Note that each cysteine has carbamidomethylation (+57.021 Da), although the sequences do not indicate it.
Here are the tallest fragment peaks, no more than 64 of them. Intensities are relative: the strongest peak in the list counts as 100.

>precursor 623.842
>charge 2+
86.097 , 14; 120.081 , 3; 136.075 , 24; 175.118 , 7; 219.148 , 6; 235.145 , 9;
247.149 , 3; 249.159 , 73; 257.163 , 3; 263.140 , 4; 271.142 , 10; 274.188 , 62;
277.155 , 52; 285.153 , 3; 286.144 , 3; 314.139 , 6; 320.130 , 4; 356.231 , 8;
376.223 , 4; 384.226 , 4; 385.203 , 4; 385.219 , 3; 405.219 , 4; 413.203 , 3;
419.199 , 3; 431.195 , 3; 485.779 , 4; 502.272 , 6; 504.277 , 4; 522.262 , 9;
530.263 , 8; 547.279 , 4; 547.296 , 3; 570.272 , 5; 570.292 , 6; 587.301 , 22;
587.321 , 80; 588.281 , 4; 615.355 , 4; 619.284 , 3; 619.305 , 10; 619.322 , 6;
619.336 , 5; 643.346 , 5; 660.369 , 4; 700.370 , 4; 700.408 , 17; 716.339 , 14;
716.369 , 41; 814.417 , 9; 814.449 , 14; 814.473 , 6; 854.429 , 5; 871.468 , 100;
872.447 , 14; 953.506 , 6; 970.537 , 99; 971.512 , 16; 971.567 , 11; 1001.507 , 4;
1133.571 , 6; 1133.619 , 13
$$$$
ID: IYVGNLPTDVR (prob. 0.99)
PTMs: none
Molecular formula: C56H91N15O17
Calculated mass: 1245.6717 Da
Share of listed intensity explained: 70%
Backbone bonds with an ion: 7 of 10
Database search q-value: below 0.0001
Observed mass: 1245.669 Da
Fragment assignments: immonium L/I = 86.097 | immonium Y = 136.075 | y1 = 175.118 | int. YV-CO = 235.145 | a2 = 249.159 | y2-NH3 = 257.163 | int. YV = 263.140 | int. VGN = 271.142 | y2 = 274.188 | b2 = 277.155 | y5-H2O²⁺ = 285.153 | b3 = 376.223 | int. VGNL = 384.226 | int. PTDV = 413.203 | y9²⁺ = 485.779 | b5-NH3 = 530.263 | b5 = 547.279 | y5-NH3 = 570.292 | y5 = 587.321 | b6-NH3 = 643.346 | b6 = 660.369 | y6 = 700.408 | y7 = 814.449 | y8-NH3 = 854.429 | y8 = 871.468 | y9-NH3 = 953.506 | y9 = 970.537

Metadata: The sample material stems from Homo sapiens. Experimental condition: material: induced pluripotent stem cells; strain: 32R1-P32. The protease used was trypsin. The instrument in this experiment was TripleTOF 5600.